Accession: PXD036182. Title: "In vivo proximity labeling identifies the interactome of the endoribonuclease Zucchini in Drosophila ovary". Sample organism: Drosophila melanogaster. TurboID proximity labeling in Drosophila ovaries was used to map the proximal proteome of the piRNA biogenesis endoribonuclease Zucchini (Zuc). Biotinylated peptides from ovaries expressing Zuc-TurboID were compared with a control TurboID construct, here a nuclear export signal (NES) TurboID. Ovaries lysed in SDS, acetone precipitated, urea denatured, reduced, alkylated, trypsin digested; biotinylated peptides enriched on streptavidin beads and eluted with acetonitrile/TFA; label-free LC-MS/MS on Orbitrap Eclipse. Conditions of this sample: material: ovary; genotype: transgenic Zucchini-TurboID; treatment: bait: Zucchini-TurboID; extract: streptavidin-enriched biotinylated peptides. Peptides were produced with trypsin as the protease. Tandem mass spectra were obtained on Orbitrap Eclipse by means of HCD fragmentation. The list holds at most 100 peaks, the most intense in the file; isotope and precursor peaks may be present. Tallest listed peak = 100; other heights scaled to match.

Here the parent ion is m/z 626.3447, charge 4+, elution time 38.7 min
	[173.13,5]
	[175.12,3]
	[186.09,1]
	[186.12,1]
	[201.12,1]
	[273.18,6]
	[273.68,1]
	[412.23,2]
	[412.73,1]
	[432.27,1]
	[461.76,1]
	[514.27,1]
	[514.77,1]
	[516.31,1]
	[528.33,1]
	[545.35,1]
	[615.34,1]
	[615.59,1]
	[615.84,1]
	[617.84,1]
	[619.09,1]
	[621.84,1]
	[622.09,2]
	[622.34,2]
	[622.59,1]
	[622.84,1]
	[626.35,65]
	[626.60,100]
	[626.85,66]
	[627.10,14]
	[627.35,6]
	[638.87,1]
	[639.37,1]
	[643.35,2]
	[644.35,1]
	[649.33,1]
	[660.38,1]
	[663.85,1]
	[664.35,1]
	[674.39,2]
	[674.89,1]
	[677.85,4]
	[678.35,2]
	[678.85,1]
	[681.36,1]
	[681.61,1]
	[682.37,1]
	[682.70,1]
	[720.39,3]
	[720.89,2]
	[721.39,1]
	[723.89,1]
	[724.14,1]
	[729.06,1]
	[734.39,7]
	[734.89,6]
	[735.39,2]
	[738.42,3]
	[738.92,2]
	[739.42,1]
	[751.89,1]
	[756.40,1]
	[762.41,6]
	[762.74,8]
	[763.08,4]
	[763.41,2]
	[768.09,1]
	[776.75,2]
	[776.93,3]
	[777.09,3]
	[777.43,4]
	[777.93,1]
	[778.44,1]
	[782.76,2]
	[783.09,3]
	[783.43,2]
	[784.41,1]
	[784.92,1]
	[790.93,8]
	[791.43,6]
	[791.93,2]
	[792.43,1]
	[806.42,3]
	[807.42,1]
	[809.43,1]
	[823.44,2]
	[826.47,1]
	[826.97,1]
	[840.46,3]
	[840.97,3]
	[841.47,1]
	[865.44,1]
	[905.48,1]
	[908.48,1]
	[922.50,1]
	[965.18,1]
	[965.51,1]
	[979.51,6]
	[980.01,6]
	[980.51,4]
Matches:
  SITRSYYRGAAGALLVYDITRR [99%]
Modified residues: none
Theoretical neutral mass: 2501.3503 Da
Precursor error: -0.2 ppm
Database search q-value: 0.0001
Source protein: Ras-related protein Rab-2 (Rab2, O18333)
Species: Drosophila melanogaster
Observed mass: 2501.350 Da
Stretches of unproven order: S1-I2, T3-R4, S5-R8, G9-A10, G12-A13, T20-R21
Fragment annotation: 175.12 is y(1) | 432.27 is y(3) | 545.35 is y(4) | 273.18 is y(4)++ | 660.38 is y(5) | 823.44 is y(6) | 412.23 is y(6)++ | 461.76 is y(7)++ | 638.87 is y(11)++ | 674.39 is y(12)++ | 738.42 is y(14)++ | 682.37 is y(18)+++ | 201.12 is b(2) | 514.27 is b(8)++ | 677.85 is b(13)++ | 734.39 is b(14)++ | 790.93 is b(15)++ | 840.46 is b(16)++ | 979.51 is b(18)++ | 776.75 is b(21)+++ | 528.33 is y(4)-NH3 | 643.35 is y(5)-NH3 | 806.42 is y(6)-NH3 | 905.48 is y(7)-NH3 | 173.13 is a(2) | 621.84 is precursor-H2O++++ | 622.09 is precursor-NH3++++ | 626.35 is precursor++++ | 273.68 is y(4)++ isotope | 412.73 is y(6)++ isotope | 514.77 is b(8)++ isotope | 622.34 is precursor-NH3++++ isotope | 622.59 is precursor-NH3++++ 2nd isotope | 622.84 is precursor-NH3++++ 3rd isotope | 626.60 is precursor++++ isotope | 626.85 is precursor++++ 2nd isotope | 627.10 is precursor++++ 3rd isotope | 639.37 is y(11)++ isotope | 644.35 is y(5)-NH3 isotope | 674.89 is y(12)++ isotope | 678.35 is b(13)++ isotope | 678.85 is b(13)++ 2nd isotope | 682.70 is y(18)+++ isotope | 734.89 is b(14)++ isotope | 735.39 is b(14)++ 2nd isotope | 738.92 is y(14)++ isotope | 739.42 is y(14)++ 2nd isotope | 777.09 is b(21)+++ isotope | 777.43 is b(21)+++ 2nd isotope | 791.43 is b(15)++ isotope | 791.93 is b(15)++ 2nd isotope | 792.43 is b(15)++ 3rd isotope | 807.42 is y(6)-NH3 isotope | 840.97 is b(16)++ isotope | 841.47 is b(16)++ 2nd isotope | 980.01 is b(18)++ isotope | 980.51 is b(18)++ 2nd isotope